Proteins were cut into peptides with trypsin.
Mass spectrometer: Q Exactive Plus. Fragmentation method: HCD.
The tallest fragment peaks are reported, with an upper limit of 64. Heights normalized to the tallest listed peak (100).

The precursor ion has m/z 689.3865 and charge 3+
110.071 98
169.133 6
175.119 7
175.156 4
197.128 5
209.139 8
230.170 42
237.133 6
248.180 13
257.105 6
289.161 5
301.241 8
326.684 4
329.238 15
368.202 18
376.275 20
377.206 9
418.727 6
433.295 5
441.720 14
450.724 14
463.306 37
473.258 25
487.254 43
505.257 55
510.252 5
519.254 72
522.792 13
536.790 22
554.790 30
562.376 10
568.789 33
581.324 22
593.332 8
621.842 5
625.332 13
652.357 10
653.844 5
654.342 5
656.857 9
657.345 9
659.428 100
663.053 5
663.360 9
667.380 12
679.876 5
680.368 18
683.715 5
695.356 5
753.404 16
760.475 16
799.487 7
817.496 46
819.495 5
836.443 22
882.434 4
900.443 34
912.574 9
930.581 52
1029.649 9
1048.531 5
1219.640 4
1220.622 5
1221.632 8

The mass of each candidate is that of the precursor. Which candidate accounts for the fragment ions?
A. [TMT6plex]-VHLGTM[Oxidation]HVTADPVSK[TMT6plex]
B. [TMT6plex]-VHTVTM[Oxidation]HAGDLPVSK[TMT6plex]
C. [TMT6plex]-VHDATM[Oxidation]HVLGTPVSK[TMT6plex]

C, namely [TMT6plex]-VHDATM[Oxidation]HVLGTPVSK[TMT6plex].

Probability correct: 99%
Fragment assignments:
110.071 → immonium H
169.133 → int. PV-CO
197.128 → int. PV
209.139 → int. HV-CO
230.170 → cleaved tag
237.133 → int. HV
301.241 → a1
326.684 → b4(2+)
329.238 → b1
368.202 → b5-H2O(2+)
376.275 → y1
377.206 → b5(2+)
441.720 → b6-H2O(2+)
450.724 → b6(2+)
463.306 → y2
510.252 → b7-H2O(2+)
519.254 → b7(2+)
562.376 → y3
568.789 → b8(2+)
581.324 → b3
625.332 → b9(2+)
652.357 → b4
653.844 → b10(2+)
654.342 → b10(2+) isotope
659.428 → y4
683.715 → prec-NH3(3+)
695.356 → b11-H2O(2+)
753.404 → b5
760.475 → y5
799.487 → y6-H2O
817.496 → y6
836.443 → b6-CH4SO
882.434 → b6-H2O
900.443 → b6
912.574 → y7-H2O
930.581 → y7
1029.649 → y8